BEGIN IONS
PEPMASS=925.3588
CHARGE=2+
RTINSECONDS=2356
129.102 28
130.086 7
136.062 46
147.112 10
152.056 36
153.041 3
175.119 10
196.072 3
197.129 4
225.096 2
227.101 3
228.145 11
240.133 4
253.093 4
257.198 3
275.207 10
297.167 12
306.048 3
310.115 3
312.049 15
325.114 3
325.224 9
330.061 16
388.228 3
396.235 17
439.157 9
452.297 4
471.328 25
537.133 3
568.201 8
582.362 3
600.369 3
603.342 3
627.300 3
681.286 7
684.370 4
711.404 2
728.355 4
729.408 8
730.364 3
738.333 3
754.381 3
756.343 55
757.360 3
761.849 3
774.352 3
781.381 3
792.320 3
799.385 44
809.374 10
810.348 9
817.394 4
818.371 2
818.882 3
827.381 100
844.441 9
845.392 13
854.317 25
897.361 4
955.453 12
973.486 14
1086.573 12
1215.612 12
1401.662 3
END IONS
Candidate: GGS(ph)S(ph)GEELEDEEPVKK
Probability: 99%
Modified residues: phosphorylation on S3 and phosphorylation on S4; Molecular formula: C69H114N18O37P2; Calculated monoisotopic mass: 1848.7068 Da; Intensity explained: 21%; Cleavages seen: 10 of 15; Precursor neutral mass: 1848.703 Da; Residues whose order the peaks leave open: G1-S4, G5-E6, P13-V14
Annotation: 129.102 (y(1)-18) | 130.086 (y(1)-17) | 147.112 (y(1)) | 257.198 (y(2)-18) | 275.207 (y(2)) | 471.328 (y(4)) | 537.133 (b(6)-98) | 582.362 (y(5)-18) | 600.369 (y(5)) | 711.404 (y(6)-18) | 729.408 (y(6)) | 844.441 (y(7)) | 973.486 (y(8)) | 1086.573 (y(9)) | 1215.612 (y(10)) | 1401.662 (y(12))

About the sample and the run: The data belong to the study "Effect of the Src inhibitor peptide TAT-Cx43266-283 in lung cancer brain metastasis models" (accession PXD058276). Organism: Mus musculus. Sample details: extract: phosphopeptides (titanium dioxide enrichment). Proteolytic enzyme: trypsin. The instrument in this experiment was Q Exactive.